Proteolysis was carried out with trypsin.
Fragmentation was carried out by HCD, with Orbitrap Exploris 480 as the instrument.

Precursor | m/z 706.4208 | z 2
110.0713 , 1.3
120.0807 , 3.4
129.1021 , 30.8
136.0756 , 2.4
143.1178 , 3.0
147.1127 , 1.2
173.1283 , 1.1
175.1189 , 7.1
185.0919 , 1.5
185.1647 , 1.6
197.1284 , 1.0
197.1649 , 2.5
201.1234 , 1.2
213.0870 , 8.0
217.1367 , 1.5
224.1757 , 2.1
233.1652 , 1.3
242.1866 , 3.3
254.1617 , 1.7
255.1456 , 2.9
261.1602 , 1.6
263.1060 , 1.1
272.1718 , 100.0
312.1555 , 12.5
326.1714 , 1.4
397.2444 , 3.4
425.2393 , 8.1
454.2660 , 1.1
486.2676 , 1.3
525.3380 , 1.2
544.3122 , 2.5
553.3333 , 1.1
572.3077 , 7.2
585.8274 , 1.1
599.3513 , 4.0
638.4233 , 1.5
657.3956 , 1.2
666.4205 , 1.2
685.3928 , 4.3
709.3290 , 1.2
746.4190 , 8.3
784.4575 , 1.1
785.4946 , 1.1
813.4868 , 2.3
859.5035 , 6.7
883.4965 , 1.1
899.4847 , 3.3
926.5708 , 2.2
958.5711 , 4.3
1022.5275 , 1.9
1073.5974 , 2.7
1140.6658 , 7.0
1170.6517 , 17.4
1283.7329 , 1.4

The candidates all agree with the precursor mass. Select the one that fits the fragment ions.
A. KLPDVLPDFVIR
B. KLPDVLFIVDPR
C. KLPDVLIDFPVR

It's B: KLPDVLFIVDPR. In terms of matched b and y ions, the counts are 12 for A, 18 for B and 12 for C.

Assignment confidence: confident, 99%
Fragment matches: y1 at 175.1189, y2 at 272.1718, y4 at 486.2676, y5 at 599.3513, y6 at 746.4190, y7 at 859.5035, y8 at 958.5711, y9 at 1073.5974, y10 at 1170.6517, y10++ at 585.8274, y11 at 1283.7329, b2 at 242.1866, b4 at 454.2660, b5 at 553.3333, b6 at 666.4205, b7 at 813.4868, b8 at 926.5708, b10 at 1140.6658, y2-H2O at 254.1617, y2-NH3 at 255.1456, b2-H2O at 224.1757, a5 at 525.3380, a6 at 638.4233, a7 at 785.4946, internal-PD-CO at 185.0919, internal-PD at 213.0870, internal-LF-CO at 233.1652, internal-LF at 261.1602, internal-PDV at 312.1555, internal-LPD at 326.1714, internal-LPDV at 425.2393, internal-PDVLF at 572.3077, internal-PDVLFI at 685.3928, immonium F at 120.0807